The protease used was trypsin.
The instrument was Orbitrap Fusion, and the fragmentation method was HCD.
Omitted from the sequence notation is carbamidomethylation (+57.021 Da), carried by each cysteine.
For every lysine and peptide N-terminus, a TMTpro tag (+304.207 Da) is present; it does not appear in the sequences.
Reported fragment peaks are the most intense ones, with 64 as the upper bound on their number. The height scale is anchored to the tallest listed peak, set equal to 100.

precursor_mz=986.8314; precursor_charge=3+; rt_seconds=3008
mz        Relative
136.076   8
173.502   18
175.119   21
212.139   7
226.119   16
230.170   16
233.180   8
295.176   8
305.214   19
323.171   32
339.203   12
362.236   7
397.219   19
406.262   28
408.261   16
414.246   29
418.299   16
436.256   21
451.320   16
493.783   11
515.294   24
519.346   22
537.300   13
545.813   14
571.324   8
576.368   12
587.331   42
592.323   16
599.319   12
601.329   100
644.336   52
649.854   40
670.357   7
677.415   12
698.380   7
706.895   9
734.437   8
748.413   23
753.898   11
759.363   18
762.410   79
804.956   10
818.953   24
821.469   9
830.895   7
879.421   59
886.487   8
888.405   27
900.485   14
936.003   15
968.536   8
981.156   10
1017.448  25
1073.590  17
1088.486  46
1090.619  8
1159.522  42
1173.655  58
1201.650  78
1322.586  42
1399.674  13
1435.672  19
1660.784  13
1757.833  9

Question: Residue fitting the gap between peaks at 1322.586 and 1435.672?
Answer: The separation is 113.086, consistent with leucine or isoleucine (L/I) at residue mass 113.084.

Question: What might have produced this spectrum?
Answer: IRGPEESQPPQLYAAEEDETPAAR
Assignment confidence: 0.99

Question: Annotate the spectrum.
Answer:
136.076,immonium Y
175.119,y1
226.119,int. QP
305.214,intact tag
323.171,int. QPP
339.203,int. PQL
397.219,y4-NH3
414.246,y4
418.299,b1
436.256,int. PPQL
493.783,b6²⁺
515.294,y5
537.300,b7²⁺
592.323,b8-H2O²⁺
599.319,int. PPQLY
601.329,b8²⁺
644.336,y6
649.854,b9²⁺
670.357,int. PPQLYA
698.380,b10²⁺
753.898,b11-NH3²⁺
759.363,y7
762.410,b11²⁺
818.953,b12²⁺
830.895,y15²⁺
879.421,y16²⁺
888.405,y8
900.485,b13²⁺
936.003,b14²⁺
981.156,precursor-NH3³⁺
1017.448,y9
1073.590,b7
1088.486,y10
1159.522,y11
1173.655,a8
1201.650,b8
1322.586,y12
1435.672,y13
1660.784,y15
1757.833,y16

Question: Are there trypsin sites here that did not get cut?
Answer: It contains 1, located after R2.

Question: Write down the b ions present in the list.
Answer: b1, b6, b7, b8, b9, b10, b11, b12, b13 and b14.